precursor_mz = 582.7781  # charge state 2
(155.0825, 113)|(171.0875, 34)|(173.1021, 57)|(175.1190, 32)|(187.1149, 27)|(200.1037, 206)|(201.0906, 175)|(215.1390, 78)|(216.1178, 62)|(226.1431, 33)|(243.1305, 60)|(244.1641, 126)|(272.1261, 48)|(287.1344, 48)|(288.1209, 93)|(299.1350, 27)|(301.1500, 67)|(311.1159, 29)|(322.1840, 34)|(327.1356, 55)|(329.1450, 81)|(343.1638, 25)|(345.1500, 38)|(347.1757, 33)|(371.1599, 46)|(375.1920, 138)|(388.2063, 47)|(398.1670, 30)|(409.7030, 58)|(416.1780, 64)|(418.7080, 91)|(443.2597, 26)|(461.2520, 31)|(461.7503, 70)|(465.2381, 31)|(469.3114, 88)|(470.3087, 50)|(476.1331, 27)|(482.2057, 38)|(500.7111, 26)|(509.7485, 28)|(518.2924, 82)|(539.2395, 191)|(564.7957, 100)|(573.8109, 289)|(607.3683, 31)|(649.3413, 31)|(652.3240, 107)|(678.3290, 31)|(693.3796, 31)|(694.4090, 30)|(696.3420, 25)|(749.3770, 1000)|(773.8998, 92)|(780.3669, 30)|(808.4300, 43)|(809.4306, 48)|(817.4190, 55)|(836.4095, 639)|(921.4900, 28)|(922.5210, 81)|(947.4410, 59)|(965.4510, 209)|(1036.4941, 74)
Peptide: GAAESPLGC(+57.02)FR
How sure: confident
Modified residues: carbamidomethylation on C9
Formula: C49H77N15O16S
Intensity explained: 56%
Cleavages seen: 8 of 10
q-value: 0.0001
From protein: AP2 domain transcription factor AP2XI-2 (AP2XI2, A0A125YJB8)
Location: 1370-1380
Taxon: Toxoplasma gondii
Residues the ladder does not order: G1-A2, G8-C9
Annotated peaks: y1 at 175.1190, b3 at 200.1037, internal AAE at 272.1261, internal AES at 288.1209, a4 at 301.1500, y2 at 322.1840, b4 at 329.1450, y6^2 at 375.1920, b5-18 at 398.1670, y7-18^2 at 409.7030, b5 at 416.1780, y7^2 at 418.7080, y4 at 539.2395, y5 at 652.3240, y6 at 749.3770, y7 at 836.4095, y8-18 at 947.4410, y8 at 965.4510, y9 at 1036.4941

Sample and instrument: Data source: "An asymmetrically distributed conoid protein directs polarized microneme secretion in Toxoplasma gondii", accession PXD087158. The sample originates from Toxoplasma gondii ME49. Experimental condition: extract: streptavidin enrichment of biotinylated proteins, in-gel tryptic digest. The enzyme used for digestion was trypsin.